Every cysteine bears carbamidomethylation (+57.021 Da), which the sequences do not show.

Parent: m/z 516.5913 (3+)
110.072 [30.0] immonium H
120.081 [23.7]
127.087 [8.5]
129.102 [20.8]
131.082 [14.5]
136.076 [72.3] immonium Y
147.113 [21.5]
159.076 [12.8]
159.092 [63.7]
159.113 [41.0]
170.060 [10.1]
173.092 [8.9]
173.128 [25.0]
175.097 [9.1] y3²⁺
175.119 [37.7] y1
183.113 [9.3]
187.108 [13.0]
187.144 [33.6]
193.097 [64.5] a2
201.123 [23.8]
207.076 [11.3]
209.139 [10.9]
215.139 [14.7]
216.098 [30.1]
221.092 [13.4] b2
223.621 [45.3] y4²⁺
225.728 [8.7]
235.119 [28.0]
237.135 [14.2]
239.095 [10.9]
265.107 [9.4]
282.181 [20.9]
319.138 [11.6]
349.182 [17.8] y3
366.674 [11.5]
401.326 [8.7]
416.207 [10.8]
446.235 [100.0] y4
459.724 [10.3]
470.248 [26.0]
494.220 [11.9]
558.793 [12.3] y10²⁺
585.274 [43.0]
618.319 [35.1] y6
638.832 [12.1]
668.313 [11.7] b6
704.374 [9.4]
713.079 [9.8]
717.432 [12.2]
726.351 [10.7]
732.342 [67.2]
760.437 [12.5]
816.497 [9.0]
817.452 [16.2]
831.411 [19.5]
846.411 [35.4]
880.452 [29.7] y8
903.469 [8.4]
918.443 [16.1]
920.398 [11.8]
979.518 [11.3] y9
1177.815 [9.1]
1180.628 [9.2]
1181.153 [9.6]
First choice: GYNPHVYVTAPSSR
Assignment confidence: 99%
Lower-ranked matches: none close
Modifications: none
Calculated mass: 1546.7528 Da
Mass error: -0.5 ppm
Explained intensity: 35%
From protein: Aaa-domain-containing protein (A0A0F7SM93)
Organism: Phaffia rhodozyma
Precursor neutral mass: 1546.752 Da

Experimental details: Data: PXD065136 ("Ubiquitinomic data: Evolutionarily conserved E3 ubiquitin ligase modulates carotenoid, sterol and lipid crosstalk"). The sample was prepared from Phaffia rhodozyma. For digestion, trypsin was used. Peptides were fragmented with HCD and the spectra were recorded on Q Exactive HF-X.